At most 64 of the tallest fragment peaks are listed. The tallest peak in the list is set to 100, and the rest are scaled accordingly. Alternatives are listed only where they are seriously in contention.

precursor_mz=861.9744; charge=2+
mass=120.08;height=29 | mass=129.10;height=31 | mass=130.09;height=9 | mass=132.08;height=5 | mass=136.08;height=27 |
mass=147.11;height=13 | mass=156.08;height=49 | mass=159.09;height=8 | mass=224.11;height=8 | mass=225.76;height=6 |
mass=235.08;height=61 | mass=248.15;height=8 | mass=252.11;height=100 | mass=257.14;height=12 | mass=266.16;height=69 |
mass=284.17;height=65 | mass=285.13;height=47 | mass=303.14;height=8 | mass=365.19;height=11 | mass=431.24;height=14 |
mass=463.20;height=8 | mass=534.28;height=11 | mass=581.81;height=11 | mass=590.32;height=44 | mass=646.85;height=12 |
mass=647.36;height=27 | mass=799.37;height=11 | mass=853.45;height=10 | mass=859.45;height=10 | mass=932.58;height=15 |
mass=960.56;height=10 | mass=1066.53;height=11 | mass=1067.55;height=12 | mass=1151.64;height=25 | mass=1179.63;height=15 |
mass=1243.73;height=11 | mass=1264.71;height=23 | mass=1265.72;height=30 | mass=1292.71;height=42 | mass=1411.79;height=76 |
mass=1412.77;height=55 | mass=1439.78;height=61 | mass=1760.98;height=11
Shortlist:
1. NHLDYRPVALLFHK: 0.98
Modified residues: none; Molecular formula: C81H123N23O19; Error: -1.3 ppm; Cleavages seen: 9 of 13; Protein's organism: Homo sapiens; Measured neutral mass: 1721.934 Da
Labelled peaks:
m/z 147.11: y1
m/z 284.17: y2
m/z 431.24: y3
m/z 1243.73: y10
m/z 252.11: b2
m/z 365.19: b3
m/z 799.37: b6
m/z 1066.53: b9
m/z 1179.63: b10
m/z 590.32: b10^2+
m/z 1292.71: b11
m/z 646.85: b11^2+
m/z 1439.78: b12
m/z 129.10: y1-H2O
m/z 130.09: y1-NH3
m/z 266.16: y2-H2O
m/z 235.08: b2-NH3
m/z 463.20: b4-NH3
m/z 581.81: b10-NH3^2+
m/z 224.11: a2
m/z 1264.71: a11
m/z 1411.79: a12
m/z 853.45: precursor-NH3^2+
m/z 257.14: internal FH-CO
m/z 285.13: internal FH
m/z 120.08: imm(F)
m/z 136.08: imm(Y)
m/z 1265.72: a11 iso1

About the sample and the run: Sampled organism(s): Homo sapiens. Recorded for this sample: strain: MCF-7; material: nuclear extract; extract: immunoprecipitate. Protease used: trypsin. Setup: Q Exactive, HCD.